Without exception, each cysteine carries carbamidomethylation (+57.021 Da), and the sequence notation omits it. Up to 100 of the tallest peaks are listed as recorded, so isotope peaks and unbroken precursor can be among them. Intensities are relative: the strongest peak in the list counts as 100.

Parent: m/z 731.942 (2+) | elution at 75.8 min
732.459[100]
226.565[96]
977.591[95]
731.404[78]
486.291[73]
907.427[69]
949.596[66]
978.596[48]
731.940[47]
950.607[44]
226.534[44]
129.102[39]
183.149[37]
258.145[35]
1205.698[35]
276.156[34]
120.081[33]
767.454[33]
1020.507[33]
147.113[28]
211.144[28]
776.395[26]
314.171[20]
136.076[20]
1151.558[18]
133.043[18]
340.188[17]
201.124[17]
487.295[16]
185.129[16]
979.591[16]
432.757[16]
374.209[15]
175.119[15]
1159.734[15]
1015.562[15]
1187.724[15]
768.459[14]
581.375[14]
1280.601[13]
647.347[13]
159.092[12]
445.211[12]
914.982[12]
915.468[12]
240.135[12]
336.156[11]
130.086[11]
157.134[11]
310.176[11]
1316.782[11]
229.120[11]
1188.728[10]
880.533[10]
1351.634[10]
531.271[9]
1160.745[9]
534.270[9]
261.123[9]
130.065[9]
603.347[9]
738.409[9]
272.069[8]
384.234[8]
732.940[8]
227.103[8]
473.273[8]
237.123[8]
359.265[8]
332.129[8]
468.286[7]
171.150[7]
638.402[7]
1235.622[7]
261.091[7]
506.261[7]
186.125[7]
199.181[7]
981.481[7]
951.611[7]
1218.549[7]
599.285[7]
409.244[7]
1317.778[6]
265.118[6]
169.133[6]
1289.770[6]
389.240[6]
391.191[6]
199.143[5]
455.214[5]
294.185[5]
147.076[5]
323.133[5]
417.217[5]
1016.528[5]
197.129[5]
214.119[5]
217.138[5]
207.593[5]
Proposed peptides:
* RPITIWPIPIEK (0.99)
Elemental formula: C71H115N17O16 | Bonds covered: 8 of 11 | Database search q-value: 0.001 | Organism: Fervidobacterium pennivorans | Precursor neutral mass: 1461.869 Da | Order not fixed by the main ion series: R1-T4
Peaks accounted for:
  129.102 y(1)-H2O
  130.086 y(1)-NH3
  147.113 y(1)
  159.092 Imm-W
  258.145 y(2)-H2O
  276.156 y(2)
  340.188 int PIE
  384.234 b(6)^2
  389.240 y(3)
  432.757 b(7)^2
  468.286 b(4)
  486.291 y(4)
  487.295 y(4)+i
  581.375 b(5)
  731.940 p^2
  767.454 b(6)
  768.459 b(6)+i
  949.596 a(8)
  950.607 a(8)+i
  951.611 a(8)+2i
  977.591 b(8)
  978.596 b(8)+i
  979.591 b(8)+2i
  1159.734 a(10)
  1160.745 a(10)+i
  1187.724 b(10)
  1188.728 b(10)+i
  1316.782 b(11)
  1317.778 b(11)+i

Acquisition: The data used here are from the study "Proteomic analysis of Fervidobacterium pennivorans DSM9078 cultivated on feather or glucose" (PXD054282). Species: Fervidobacterium pennivorans DSM 9078. The sample: strain: DSM 9078; genome: CP003260. Peptides were produced with trypsin as the protease. Acquisition instrument: Orbitrap Exploris 480.